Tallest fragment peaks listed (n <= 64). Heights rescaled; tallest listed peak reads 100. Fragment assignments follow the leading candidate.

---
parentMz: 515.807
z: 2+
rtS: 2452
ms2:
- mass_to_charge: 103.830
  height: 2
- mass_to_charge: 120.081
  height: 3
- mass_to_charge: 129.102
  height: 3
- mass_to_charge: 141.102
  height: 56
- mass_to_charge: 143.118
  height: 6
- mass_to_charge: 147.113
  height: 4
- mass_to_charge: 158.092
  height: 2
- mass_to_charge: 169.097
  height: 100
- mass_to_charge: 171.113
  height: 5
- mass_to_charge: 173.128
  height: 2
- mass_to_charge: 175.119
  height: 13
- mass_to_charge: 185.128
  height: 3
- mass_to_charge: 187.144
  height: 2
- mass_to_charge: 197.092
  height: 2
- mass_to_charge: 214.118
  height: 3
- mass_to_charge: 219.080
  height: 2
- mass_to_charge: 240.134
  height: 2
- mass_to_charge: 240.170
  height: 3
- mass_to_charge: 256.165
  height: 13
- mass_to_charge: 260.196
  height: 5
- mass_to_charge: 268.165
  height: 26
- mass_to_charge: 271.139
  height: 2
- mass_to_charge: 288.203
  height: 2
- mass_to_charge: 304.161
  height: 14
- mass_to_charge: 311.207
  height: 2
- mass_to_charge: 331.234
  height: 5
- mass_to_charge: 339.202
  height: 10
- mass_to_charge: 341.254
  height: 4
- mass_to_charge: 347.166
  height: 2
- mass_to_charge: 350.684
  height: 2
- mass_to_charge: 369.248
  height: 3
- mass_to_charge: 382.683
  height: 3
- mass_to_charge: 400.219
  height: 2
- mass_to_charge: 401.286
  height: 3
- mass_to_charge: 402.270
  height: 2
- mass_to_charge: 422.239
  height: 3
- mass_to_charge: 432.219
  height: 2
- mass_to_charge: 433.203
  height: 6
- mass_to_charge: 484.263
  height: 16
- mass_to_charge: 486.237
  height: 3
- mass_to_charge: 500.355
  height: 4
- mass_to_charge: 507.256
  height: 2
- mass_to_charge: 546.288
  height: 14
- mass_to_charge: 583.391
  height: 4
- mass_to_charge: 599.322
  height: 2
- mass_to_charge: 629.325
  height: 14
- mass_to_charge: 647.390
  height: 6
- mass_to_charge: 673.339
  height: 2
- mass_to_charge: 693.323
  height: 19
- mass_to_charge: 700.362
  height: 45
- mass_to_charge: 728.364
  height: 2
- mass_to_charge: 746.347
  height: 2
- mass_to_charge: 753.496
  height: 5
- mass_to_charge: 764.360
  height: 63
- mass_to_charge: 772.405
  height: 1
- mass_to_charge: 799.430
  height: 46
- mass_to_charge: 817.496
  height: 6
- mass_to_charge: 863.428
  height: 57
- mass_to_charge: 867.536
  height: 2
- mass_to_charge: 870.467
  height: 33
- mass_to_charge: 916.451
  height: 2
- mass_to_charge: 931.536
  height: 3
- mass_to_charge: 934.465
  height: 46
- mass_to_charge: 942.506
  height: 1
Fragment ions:
175.119,y1
288.203,y2
401.286,y3
500.355,y4
647.390,y5
817.496,y7
931.536,y8
214.118,b2
271.139,b3
158.092,y1-NH3
583.391,y5-CH4SO
753.496,y7-CH4SO
867.536,y8-CH4SO
197.092,b2-NH3
Shortlist: {"VNGLM[Oxidation]VILR": "90%"}
PTMs: oxidation on M5
Calculated monoisotopic mass: 1029.6005 Da
Cleavages seen: 8 of 8
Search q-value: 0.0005
Measured neutral mass: 1029.599 Da
Residues the ladder does not order: none

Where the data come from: The digestion used trypsin. The fragmentation method was HCD, and the measurements were made on Orbitrap Exploris 480.